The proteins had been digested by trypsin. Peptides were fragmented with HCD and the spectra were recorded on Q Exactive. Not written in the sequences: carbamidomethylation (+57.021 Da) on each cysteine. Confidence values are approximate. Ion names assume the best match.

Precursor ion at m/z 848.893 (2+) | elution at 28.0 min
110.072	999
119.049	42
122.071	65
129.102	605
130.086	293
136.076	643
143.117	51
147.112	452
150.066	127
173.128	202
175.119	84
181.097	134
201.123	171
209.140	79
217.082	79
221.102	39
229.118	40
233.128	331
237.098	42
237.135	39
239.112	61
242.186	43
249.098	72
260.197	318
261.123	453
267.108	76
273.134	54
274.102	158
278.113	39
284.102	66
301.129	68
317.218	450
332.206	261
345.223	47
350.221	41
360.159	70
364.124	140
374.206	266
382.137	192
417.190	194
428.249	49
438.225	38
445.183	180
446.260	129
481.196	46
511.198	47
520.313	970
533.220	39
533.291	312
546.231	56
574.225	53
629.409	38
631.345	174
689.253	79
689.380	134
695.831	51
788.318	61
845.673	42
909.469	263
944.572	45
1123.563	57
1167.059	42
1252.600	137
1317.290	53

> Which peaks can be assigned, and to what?
147.112 (y1), 260.197 (y2), 317.218 (y3), 446.260 (y4), 533.291 (y5), 689.380 (y7), 909.469 (y9), 1123.563 (y11), 1252.600 (y12), 445.183 (b4), 574.225 (b5), 689.253 (b6), 788.318 (b7), 533.220 (b10++), 129.102 (y1-H2O), 130.086 (y1-NH3), 242.186 (y2-H2O), 428.249 (y4-H2O), 417.190 (a4), 546.231 (a5), 217.082 (int SE), 239.112 (int HE-CO), 249.098 (int HE-H2O), 267.108 (int HE), 273.134 (int YH-CO), 274.102 (int SEG), 278.113 (int GYG), 301.129 (int YH), 364.124 (int HED-H2O), 382.137 (int HED), 110.072 (immonium H), 136.076 (immonium Y)

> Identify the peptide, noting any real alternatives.
GSYHEDVGYGVSEGLK [99%]

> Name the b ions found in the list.
b4, b5, b6, b7 and b10.

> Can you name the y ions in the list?
y1, y2, y3, y4, y5, y7, y9, y11 and y12.